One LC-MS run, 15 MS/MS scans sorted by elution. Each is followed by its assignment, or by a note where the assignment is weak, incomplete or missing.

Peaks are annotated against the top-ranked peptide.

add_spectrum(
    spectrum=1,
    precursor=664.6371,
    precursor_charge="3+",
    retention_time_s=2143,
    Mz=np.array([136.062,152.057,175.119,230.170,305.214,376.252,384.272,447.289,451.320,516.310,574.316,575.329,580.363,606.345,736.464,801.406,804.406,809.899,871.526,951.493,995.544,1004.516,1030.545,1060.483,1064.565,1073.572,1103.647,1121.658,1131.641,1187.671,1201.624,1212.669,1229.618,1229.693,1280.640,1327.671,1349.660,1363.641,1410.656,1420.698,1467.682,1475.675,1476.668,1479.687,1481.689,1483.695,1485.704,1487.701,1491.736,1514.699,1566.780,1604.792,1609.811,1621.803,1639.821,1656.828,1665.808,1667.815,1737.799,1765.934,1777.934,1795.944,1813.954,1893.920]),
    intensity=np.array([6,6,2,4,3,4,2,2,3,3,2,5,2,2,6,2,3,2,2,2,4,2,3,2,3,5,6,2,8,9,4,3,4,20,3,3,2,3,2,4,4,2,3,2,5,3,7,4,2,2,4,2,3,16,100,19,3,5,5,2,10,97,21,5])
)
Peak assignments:
- 451.320: y1 +K[+304.2071]
- 580.363: y2 +E
- 736.464: y3 +R
- 995.544: y6 +SGD
- 376.252: b1 +[+304.2071]-A
- 447.289: b2 +A
- 1064.565: y7-H3PO4
- 1280.640: y9-H3PO4
- 516.310: b3-H3PO4
- 305.214: whole tag
Likeliest peptide: [+304.2071]-AAS[+79.9663]SES[+79.9663]SGDREK[+304.2071]
Estimated confidence: tentative
Not ruled out: [+304.2071]-AAS[+79.9663]S[+79.9663]ESSGDREK[+304.2071] - speculative
Too few site-determining ions to place the modification firmly.
Protein: Splicing factor 3B subunit 2 (Sf3b2, Q3UJB0) | Organism: Mus musculus

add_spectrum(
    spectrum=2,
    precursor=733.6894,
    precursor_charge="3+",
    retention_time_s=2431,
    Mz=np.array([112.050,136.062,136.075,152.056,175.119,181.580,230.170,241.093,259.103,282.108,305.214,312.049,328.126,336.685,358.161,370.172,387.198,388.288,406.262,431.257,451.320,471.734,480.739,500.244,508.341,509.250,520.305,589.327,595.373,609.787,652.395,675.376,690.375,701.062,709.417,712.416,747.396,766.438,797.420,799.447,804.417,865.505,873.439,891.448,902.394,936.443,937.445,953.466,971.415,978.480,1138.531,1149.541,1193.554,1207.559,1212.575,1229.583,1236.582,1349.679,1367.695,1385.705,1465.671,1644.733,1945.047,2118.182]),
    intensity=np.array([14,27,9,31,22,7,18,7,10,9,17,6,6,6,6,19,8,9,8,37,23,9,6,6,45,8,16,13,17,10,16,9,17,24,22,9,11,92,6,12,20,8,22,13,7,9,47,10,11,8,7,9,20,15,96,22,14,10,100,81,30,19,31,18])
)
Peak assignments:
- 451.320: y1 +K[+304.2071]
- 508.341: y2 +G
- 595.373: y3 +S
- 652.395: y4 +G
- 709.417: y5 +G
- 766.438: y6 +G
- 865.505: y7 +V
- 406.262: b1 +[+304.2071]-T
- 520.305: b2 +N
- 902.394: b6
- 589.327: b3-H3PO4
- 690.375: b4-H3PO4
- 747.396: b5-H3PO4
- 804.417: b6-H3PO4
- 891.448: b7-H3PO4
- 971.415: b7-H2O
- 978.480: b8-H3PO4
- 1149.541: b10-H3PO4
- 1236.582: b11-H3PO4
- 241.093: int(SGN-H2O)
- 259.103: int(SGN)
- 305.214: whole tag
Likeliest peptide: [+304.2071]-TNS[+79.9663]TGGSSGNSVGGGSGK[+304.2071]
Estimated confidence: fair
Not ruled out: [+304.2071]-TNST[+79.9663]GGSSGNSVGGGSGK[+304.2071] - speculative
Too few site-determining ions to place the modification firmly.
Protein: ELKS/Rab6-interacting/CAST family member 1 (Erc1, Q99MI1) | Organism: Mus musculus

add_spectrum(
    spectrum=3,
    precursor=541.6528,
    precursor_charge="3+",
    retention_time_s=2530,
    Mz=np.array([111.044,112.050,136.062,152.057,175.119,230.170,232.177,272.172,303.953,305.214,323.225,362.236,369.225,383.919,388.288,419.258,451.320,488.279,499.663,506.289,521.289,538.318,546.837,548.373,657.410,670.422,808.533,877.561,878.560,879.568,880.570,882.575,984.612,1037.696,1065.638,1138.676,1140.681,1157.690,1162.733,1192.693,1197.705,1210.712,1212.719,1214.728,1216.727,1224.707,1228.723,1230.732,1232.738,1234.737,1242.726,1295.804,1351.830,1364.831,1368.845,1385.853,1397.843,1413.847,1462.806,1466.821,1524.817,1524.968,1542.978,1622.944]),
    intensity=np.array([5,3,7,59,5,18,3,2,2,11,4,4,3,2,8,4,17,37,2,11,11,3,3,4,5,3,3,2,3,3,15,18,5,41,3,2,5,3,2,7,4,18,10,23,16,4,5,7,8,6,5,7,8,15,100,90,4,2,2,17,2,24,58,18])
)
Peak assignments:
- 451.320: y1 +K[+304.2071]
- 1037.696: y4 +PGK[+304.2071]
- 362.236: b1 +[+304.2071]-G
- 419.258: b2 +G
- 488.279: b3-H3PO4
- 1622.944: precursor
- 305.214: whole tag
Likeliest peptide: [+304.2071]-GGS[+79.9663]PGK[+304.2071]K[+304.2071]
Estimated confidence: good
Chemical formula: C50[13C]21H123N12[15N]6O21P | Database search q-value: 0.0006 | Protein: Ras association (RalGDS/AF-6) and pleckstrin homology domains 1 (Raph1, F2Z3U3) | Organism: Mus musculus

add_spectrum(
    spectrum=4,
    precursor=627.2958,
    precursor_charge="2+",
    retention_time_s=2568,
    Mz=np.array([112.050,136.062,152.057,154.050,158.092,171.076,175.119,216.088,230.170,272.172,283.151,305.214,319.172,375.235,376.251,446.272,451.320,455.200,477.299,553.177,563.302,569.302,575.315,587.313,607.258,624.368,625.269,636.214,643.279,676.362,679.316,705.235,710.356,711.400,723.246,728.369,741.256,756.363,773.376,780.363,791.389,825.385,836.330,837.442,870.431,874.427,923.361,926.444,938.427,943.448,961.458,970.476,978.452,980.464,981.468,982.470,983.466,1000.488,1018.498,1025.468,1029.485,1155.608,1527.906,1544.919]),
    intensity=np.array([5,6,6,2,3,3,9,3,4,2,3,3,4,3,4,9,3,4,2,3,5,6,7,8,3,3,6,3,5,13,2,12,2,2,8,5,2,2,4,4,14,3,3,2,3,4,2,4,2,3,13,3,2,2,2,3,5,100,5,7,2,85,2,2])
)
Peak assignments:
- 175.119: y1 +R
- 319.172: y3 +SG
- 376.251: b1 +[+304.2071]-A
- 477.299: b2 +T
- 624.368: b3 +F
- 711.400: b4 +S
- 158.092: y1-NH3
- 679.316: y7-H3PO4
- 780.363: y8-H3PO4
- 837.442: b6-H3PO4
- 305.214: whole tag
Likeliest peptide: [+304.2071]-ATFSGS[+79.9663]SGR
Estimated confidence: good
Chemical formula: C43[13C]7H82N13[15N]2O20P | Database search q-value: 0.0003 | Protein: Insulin receptor substrate 2 (Irs2, P81122) | Organism: Mus musculus

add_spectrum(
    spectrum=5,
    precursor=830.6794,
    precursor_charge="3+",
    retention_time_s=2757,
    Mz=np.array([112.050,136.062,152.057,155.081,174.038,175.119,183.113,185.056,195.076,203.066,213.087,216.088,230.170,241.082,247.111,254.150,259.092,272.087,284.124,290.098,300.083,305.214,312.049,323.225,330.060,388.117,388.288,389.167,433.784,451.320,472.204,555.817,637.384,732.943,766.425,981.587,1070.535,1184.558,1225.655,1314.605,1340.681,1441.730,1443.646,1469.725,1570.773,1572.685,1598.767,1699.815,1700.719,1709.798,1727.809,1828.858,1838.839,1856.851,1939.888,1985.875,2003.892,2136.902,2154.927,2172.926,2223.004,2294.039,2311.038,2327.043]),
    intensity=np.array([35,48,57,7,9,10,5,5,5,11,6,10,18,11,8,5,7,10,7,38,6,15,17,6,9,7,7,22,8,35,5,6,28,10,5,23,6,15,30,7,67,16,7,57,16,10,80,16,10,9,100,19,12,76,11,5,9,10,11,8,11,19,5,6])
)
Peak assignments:
- 433.784: b2^2 +[+304.2071]-K[+304.2071]E
- 981.587: b3 +D
- 555.817: b4^2 +E
- 1225.655: b5 +D
- 1340.681: b6 +D
- 1469.725: b7 +E
- 1598.767: b8 +E
- 1727.809: b9 +E
- 1856.851: b10 +E
- 2003.892: b11 +M[+15.9949]
- 203.066: y2-H2O
- 290.098: y3-H3PO4
- 389.167: y4-H3PO4
- 1709.798: b9-H2O
- 1838.839: b10-H2O
- 1939.888: b11-CH4SO
- 1985.875: b11-H2O
- 1441.730: a7
- 1570.773: a8
- 1699.815: a9
- 1828.858: a10
- 241.082: int(EE-H2O)
- 247.111: int(M[+15.9949]V)
- 259.092: int(EE)
- 305.214: whole tag
Likeliest peptide: [+304.2071]-K[+304.2071]EDEDDEEEEM[+15.9949]VS[+79.9663]DS
Estimated confidence: firm
Chemical formula: C84[13C]14H155N18[15N]4O48PS | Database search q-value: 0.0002 | Protein: Smad nuclear-interacting protein 1 (Snip1, Q8BIZ6) | Organism: Mus musculus

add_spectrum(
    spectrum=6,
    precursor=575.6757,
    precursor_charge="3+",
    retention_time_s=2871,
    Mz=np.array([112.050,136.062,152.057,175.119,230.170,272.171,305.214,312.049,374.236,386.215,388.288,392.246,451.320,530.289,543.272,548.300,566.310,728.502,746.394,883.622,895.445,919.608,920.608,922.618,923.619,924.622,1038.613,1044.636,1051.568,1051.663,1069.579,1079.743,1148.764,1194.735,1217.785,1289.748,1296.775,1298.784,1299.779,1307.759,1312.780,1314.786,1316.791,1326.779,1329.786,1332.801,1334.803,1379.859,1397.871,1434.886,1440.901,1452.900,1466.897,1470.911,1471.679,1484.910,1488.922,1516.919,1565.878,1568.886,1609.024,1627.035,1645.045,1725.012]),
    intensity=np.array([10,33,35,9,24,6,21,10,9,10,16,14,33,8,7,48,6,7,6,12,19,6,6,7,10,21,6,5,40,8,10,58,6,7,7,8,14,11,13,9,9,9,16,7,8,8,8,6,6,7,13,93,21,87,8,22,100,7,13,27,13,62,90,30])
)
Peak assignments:
- 451.320: y1 +K[+304.2071]
- 883.622: y2 +K[+304.2071]
- 1079.743: y4 +PV
- 392.246: b1 +[+304.2071]-S
- 1148.764: y5-H3PO4
- 548.300: b3-H3PO4
- 1725.012: precursor
- 305.214: whole tag
Likeliest peptide: [+304.2071]-SSS[+79.9663]PVK[+304.2071]K[+304.2071]
Estimated confidence: fair
Not ruled out: [+304.2071]-SS[+79.9663]SPVK[+304.2071]K[+304.2071] - speculative
Too few site-determining ions to place the modification firmly.

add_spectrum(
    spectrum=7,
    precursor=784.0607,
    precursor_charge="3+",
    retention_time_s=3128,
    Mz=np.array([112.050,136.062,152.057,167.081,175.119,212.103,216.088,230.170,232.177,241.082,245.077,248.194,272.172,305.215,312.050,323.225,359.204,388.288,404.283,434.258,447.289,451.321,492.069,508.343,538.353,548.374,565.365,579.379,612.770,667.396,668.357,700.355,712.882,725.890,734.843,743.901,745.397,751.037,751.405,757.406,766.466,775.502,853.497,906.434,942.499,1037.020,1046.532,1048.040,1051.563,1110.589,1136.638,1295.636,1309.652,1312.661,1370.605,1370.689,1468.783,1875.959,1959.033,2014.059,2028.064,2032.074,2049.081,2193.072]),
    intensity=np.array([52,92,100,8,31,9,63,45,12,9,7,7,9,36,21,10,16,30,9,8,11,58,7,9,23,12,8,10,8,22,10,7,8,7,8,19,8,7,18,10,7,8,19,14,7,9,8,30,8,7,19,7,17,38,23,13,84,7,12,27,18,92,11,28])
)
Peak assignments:
- 451.321: y1 +K[+304.2071]
- 538.353: y2 +S
- 667.396: y3 +E
- 766.466: y4 +V
- 853.497: y5 +S
- 1051.563: y7-CH4SO
- 1295.636: y9-CH4SO
- 447.289: b3-H3PO4^2
- 700.355: b7-H3PO4^2
- 751.405: precursor-H3PO4^3
- 305.215: whole tag
Likeliest peptide: [+304.2071]-SK[+304.2071]S[+79.9663]EDM[+15.9949]DSVESK[+304.2071]
Estimated confidence: tentative
Not ruled out: [+304.2071]-S[+79.9663]K[+304.2071]SEDM[+15.9949]DSVESK[+304.2071] - speculative
Too few site-determining ions to place the modification firmly.
Protein: Activating transcription factor 7-interacting protein 1 (Atf7ip, Q7TT18) | Organism: Mus musculus

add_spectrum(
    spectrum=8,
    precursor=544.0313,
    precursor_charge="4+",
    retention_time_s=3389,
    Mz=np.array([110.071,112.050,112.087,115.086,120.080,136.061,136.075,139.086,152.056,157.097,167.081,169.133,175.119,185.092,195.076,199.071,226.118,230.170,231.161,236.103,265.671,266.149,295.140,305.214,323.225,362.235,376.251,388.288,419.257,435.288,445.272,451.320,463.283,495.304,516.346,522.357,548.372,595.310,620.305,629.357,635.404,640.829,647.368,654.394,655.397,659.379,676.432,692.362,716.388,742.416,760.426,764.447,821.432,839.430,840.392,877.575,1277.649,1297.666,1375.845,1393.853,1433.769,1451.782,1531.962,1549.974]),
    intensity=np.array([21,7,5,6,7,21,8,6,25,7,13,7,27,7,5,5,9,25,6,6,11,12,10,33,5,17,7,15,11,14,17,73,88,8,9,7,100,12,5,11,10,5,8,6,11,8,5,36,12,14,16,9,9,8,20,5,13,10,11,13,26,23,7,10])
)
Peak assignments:
- 451.320: y1 +K[+304.2071]
- 548.372: y2 +P
- 635.404: y3 +S
- 764.447: y4 +E
- 362.235: b1 +[+304.2071]-G
- 463.283: b2 +T
- 647.368: b4 +PS
- 821.432: b6 +SS
- 445.272: b2-H2O
- 629.357: b4-H2O
- 716.388: b5-H2O
- 435.288: a2
- 305.214: whole tag
Likeliest peptide: [+304.2071]-GTPSSSPVS[+79.9663]PQESPK[+304.2071]
Estimated confidence: good
Not ruled out: [+304.2071]-GTPSSS[+79.9663]PVSPQESPK[+304.2071] - speculative
Too few site-determining ions to place the modification firmly.
Chemical formula: C78[13C]14H152N19[15N]4O34P | Protein: Sorbin and SH3 domain-containing protein 1 (Sorbs1, Q62417) | Organism: Mus musculus

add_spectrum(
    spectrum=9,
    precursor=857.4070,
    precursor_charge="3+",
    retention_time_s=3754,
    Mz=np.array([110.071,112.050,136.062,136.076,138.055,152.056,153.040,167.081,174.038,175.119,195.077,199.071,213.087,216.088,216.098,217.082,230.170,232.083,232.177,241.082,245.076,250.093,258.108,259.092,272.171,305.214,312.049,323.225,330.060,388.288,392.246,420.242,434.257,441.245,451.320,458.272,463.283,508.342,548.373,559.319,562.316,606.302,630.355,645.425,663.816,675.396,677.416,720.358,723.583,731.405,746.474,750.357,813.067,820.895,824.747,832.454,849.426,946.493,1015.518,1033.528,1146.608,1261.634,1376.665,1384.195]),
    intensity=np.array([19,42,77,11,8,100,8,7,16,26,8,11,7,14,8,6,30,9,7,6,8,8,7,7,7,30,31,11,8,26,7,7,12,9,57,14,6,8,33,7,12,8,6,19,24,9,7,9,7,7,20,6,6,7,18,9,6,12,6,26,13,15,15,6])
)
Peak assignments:
- 175.119: y1 +R
- 458.272: y4 +PSV
- 559.319: y5 +T
- 630.355: y6 +A
- 731.405: y7 +T
- 832.454: y8 +T
- 946.493: y9 +N
- 1033.528: y10 +S
- 1146.608: y11 +L
- 1261.634: y12 +D
- 1376.665: y13 +D
- 434.257: b1 +[+304.2071]-E
- 562.316: b3 +AG
- 675.396: b4 +L
- 441.245: y4-NH3
- 1015.518: y10-H2O
- 606.302: b9-H3PO4^2
- 663.816: b10-H3PO4^2
- 720.358: b11-H3PO4^2
- 820.895: b13-H3PO4^2
- 824.747: precursor-H3PO4^3
- 110.071: imm H
- 305.214: whole tag
Likeliest peptide: [+304.2071]-EAGLS[+79.9663]QSHDDLSNTTATPSVR
Estimated confidence: fair
Not ruled out: [+304.2071]-EAGLSQS[+79.9663]HDDLSNTTATPSVR - speculative
Too few site-determining ions to place the modification firmly.

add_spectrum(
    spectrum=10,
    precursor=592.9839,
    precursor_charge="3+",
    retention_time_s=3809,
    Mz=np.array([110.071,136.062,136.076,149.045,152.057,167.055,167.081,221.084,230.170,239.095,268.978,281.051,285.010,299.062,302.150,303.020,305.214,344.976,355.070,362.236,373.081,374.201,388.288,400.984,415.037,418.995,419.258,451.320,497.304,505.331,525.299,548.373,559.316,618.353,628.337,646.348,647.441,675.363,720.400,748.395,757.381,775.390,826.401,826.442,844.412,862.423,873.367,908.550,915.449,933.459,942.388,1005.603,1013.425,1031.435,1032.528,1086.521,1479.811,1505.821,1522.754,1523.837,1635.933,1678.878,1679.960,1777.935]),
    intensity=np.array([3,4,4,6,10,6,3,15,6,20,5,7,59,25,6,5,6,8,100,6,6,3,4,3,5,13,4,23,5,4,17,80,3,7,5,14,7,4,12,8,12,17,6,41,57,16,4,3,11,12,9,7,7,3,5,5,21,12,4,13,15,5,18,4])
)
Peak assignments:
- 451.320: y1 +K[+304.2071]
- 548.373: y2 +P
- 647.441: y3 +V
- 419.258: b1 +[+304.2071]-N
- 873.367: b5
- 1031.435: b7 +SA
- 559.316: b3-H3PO4
- 646.348: b4-H3PO4
- 775.390: b5-H3PO4
- 862.423: b6-H3PO4
- 942.388: b6-H2O
- 933.459: b7-H3PO4
- 1013.425: b7-H2O
- 1032.528: b8-H3PO4
- 305.214: whole tag
Likeliest peptide: [+304.2071]-NAS[+79.9663]SESAVVPK[+304.2071]
Estimated confidence: fair
Not ruled out: [+304.2071]-NASS[+79.9663]ESAVVPK[+304.2071] - speculative
Too few site-determining ions to place the modification firmly.
Protein: Vacuolar protein sorting 13D (Vps13d, B1ART2) | Organism: Mus musculus

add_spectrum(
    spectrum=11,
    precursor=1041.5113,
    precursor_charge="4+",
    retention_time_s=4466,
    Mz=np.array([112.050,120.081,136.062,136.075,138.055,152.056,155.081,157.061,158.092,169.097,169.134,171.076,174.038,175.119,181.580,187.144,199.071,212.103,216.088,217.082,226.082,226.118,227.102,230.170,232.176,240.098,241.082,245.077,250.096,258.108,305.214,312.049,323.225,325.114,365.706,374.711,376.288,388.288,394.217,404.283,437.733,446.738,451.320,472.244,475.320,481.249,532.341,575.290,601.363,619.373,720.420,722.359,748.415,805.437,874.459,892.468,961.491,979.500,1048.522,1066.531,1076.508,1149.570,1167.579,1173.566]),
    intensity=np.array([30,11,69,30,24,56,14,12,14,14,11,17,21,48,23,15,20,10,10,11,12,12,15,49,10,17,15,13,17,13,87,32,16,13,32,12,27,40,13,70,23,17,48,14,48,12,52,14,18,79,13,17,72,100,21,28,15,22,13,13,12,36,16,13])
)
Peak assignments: no assignments
Likeliest peptide: unknown

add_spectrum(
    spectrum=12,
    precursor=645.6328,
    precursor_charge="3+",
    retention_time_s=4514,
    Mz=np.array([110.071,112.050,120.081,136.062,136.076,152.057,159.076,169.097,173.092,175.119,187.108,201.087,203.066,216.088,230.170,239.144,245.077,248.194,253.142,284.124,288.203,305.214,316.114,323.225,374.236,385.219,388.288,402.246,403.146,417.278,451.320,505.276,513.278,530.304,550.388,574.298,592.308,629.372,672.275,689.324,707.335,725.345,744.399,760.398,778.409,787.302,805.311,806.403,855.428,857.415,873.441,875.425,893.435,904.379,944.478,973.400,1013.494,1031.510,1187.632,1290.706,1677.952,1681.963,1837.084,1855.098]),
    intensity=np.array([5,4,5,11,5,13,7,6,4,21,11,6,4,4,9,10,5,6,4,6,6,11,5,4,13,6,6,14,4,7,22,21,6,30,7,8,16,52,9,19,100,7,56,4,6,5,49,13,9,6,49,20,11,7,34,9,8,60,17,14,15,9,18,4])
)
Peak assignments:
- 175.119: y1 +R
- 288.203: y2 +L
- 402.246: y3 +N
- 530.304: y4 +Q
- 629.372: y5 +V
- 744.399: y6 +D
- 873.441: y7 +E
- 944.478: y8 +A
- 1031.510: y9 +S
- 805.311: b4
- 904.379: b5 +V
- 385.219: y3-NH3
- 513.278: y4-NH3
- 855.428: y7-H2O
- 1013.494: y9-H2O
- 505.276: b2-H3PO4
- 592.308: b3-H3PO4
- 672.275: b3-H2O
- 707.335: b4-H3PO4
- 787.302: b4-H2O
- 806.403: b5-H3PO4
- 893.435: b6-H3PO4
- 973.400: b6-H2O
- 159.076: int(SA)
- 169.097: int(VS-H2O)
- 173.092: int(AE-CO)
- 187.108: int(VS)
- 201.087: int(AE)
- 203.066: int(SD)
- 245.077: int(ED)
- 316.114: int(AED)
- 403.146: int(SAED)
- 305.214: whole tag
Likeliest peptide: [+304.2071]-S[+79.9663]MSDVSAEDVQNLR
Estimated confidence: firm
Chemical formula: C69[13C]7H129N20[15N]2O32PS | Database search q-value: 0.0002 | Protein: LIM domain only 7 (Lmo7, A0AAQ4VMW3) | Organism: Mus musculus

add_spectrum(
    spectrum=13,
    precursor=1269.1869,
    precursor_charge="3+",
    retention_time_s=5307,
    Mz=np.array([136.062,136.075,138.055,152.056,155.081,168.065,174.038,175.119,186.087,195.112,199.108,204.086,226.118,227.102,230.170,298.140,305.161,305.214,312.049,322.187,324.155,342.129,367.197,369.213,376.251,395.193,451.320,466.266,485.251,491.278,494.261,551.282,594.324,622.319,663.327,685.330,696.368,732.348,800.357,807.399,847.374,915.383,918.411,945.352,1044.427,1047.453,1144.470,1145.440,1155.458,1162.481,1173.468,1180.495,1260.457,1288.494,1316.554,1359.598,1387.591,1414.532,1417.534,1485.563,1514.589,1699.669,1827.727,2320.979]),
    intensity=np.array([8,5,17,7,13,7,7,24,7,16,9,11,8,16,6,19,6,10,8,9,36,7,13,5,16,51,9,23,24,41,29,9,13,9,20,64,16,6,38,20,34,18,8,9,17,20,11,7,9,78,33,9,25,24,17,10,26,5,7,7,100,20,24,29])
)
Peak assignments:
- 175.119: y1 +R
- 322.187: y2 +F
- 485.251: y3 +Y
- 685.330: y5 +AE
- 800.357: y6 +D
- 915.383: y7 +D
- 1044.427: y8 +E
- 1173.468: y9 +E
- 1288.494: y10 +D
- 1417.534: y11 +E
- 1514.589: y12 +P
- 1699.669: y14 +GQ
- 1827.727: y16 +GA
- 2320.979: y21
- 376.251: b1 +[+304.2071]-A
- 491.278: b2 +D
- 663.327: b4 +GD
- 945.352: b6 +S[+79.9663]D
- 1145.440: b8 +AE
- 1260.457: b9 +D
- 1414.532: b11 +PG
- 1485.563: b12 +A
- 305.161: y2-NH3
- 1155.458: y9-H2O
- 732.348: b5-H3PO4
- 847.374: b6-H3PO4
- 918.411: b7-H3PO4
- 1047.453: b8-H3PO4
- 1162.481: b9-H3PO4
- 1316.554: b11-H3PO4
- 1387.591: b12-H3PO4
- 155.081: int(PG)
- 186.087: int(GQ)
- 195.112: int(PP)
- 199.108: int(PE-CO)
- 226.118: int(QP)
- 227.102: int(PE)
- 298.140: int(PEA)
- 324.155: int(PPE)
- 342.129: int(EDP)
- 395.193: int(APPE)
- 494.261: int(PPEAV)
- 551.282: int(PPEAVG)
- 136.075: imm Y
- 305.214: whole tag
Likeliest peptide: [+304.2071]-ADGDS[+79.9663]DAEDPGAPPEAVGAGQPEDEEDDAEYFR
Estimated confidence: firm
Chemical formula: C149[13C]7H227N38[15N]2O69P | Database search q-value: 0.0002 | Protein: Suppressor of SWI4 1 homolog (Ppan, Q91YU8) | Organism: Mus musculus

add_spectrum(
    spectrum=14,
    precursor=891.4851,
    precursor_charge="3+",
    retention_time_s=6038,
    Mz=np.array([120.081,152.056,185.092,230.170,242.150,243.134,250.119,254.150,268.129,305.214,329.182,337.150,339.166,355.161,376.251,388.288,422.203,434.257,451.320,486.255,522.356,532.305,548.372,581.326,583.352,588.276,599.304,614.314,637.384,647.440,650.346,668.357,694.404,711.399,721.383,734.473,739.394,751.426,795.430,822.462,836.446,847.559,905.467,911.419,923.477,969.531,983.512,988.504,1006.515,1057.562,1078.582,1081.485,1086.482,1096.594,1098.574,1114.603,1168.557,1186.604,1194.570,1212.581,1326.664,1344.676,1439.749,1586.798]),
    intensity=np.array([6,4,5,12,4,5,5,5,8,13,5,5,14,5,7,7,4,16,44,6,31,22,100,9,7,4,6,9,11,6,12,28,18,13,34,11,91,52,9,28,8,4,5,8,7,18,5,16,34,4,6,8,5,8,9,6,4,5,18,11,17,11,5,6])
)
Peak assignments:
- 451.320: y1 +K[+304.2071]
- 548.372: y2 +P
- 647.440: y3 +V
- 734.473: y4 +S
- 847.559: y5 +L
- 376.251: b1 +[+304.2071]-A
- 911.419: b6
- 1212.581: b9 +STI
- 532.305: b3-H3PO4
- 1081.485: b8-H2O
- 1114.603: b9-H3PO4
- 1194.570: b9-H2O
- 329.182: int(SLQ)
- 486.255: int(PSSTI)
- 614.314: int(PSTSLQ)
- 305.214: whole tag
Likeliest peptide: [+304.2071]-ASS[+79.9663]PPSSTIPSTSLQLSVPK[+304.2071]
Estimated confidence: fair
Not ruled out: [+304.2071]-AS[+79.9663]SPPSSTIPSTSLQLSVPK[+304.2071] - speculative
Too few site-determining ions to place the modification firmly.
Protein: Zinc finger protein 280C (Znf280c, Q6P3Y5) | Organism: Mus musculus

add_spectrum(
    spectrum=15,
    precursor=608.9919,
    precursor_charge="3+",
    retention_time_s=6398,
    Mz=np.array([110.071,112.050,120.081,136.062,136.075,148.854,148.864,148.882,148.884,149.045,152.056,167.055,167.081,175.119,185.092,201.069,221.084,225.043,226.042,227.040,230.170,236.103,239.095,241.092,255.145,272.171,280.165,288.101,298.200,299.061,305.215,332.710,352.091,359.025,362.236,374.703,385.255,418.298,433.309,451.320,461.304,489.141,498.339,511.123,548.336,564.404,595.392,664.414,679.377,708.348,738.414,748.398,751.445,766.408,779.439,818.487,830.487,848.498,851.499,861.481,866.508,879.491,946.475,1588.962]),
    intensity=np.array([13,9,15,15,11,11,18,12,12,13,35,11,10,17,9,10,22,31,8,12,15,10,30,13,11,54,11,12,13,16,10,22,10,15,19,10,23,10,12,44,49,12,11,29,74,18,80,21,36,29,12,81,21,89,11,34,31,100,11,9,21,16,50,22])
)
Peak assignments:
- 175.119: y1 +R
- 272.171: y2 +P
- 385.255: y3 +L
- 498.339: y4 +L
- 595.392: y5 +P
- 298.200: y5^2
- 946.475: y8 +PSS[+79.9663]
- 362.236: b1 +[+304.2071]-G
- 461.304: b2 +V
- 548.336: b3 +S
- 679.377: b4 +M
- 766.408: b5 +S
- 879.491: b6 +L
- 255.145: y2-NH3
- 664.414: y6-H3PO4
- 332.710: y6-H3PO4^2
- 751.445: y7-H3PO4
- 848.498: y8-H3PO4
- 748.398: b5-H2O
- 861.481: b6-H2O
- 433.309: a2
- 738.414: a5
- 851.499: a6
- 167.081: int(PS-H2O)
- 185.092: int(PS)
- 352.091: int(PSS[+79.9663])
- 305.215: whole tag
Likeliest peptide: [+304.2071]-GVSMSLPSS[+79.9663]PLLPR
Estimated confidence: firm
Chemical formula: C71[13C]7H135N18[15N]2O25PS | Protein: Protein TANC1 (Tanc1, Q0VGY8) | Organism: Mus musculus

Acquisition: Material from Mus musculus was analysed. Enzyme: trypsin. Spectra were acquired on Orbitrap Fusion Lumos.